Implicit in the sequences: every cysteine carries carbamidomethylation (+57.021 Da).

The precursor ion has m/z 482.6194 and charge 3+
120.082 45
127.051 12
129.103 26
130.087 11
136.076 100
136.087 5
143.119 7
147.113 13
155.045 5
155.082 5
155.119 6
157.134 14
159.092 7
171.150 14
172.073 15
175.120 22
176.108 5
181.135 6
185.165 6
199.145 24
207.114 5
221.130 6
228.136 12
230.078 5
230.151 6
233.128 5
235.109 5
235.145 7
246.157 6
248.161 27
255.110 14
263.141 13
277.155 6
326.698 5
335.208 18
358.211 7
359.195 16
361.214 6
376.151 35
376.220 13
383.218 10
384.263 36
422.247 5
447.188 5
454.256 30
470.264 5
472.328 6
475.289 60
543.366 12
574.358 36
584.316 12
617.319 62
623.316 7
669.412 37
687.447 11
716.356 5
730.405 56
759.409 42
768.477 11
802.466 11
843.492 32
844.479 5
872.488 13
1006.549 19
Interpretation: KIAAPYDLVVQTK (99%)
Mods: none
Precursor error: +5.1 ppm
Neutral mass: 1444.836 Da
Stretches of unproven order: K1-A4, P5-Y6
Peak annotations:
y1-H2O 129.103
y1-NH3 130.087
imm. Y 136.076
y1 147.113
y2-H2O 230.151
y2 248.161
y3-H2O 358.211
y3-NH3 359.195
internal-PYD 376.151
y3 376.220
b4 384.263
internal-APYD 447.188
y4 475.289
y5 574.358
y6 687.447
b7 759.409
y7 802.466
b8 872.488

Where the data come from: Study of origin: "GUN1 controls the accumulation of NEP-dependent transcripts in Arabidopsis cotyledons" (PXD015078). Sample from Arabidopsis thaliana. Recorded for this sample: strain: Col-0; genotype: wild type; material: seedlings (cotyledons); treatment: none (no lincomycin); time: 6 days after sowing; extract: soluble protein fraction. Enzymatic digestion was performed using trypsin. The instrument was Q Exactive.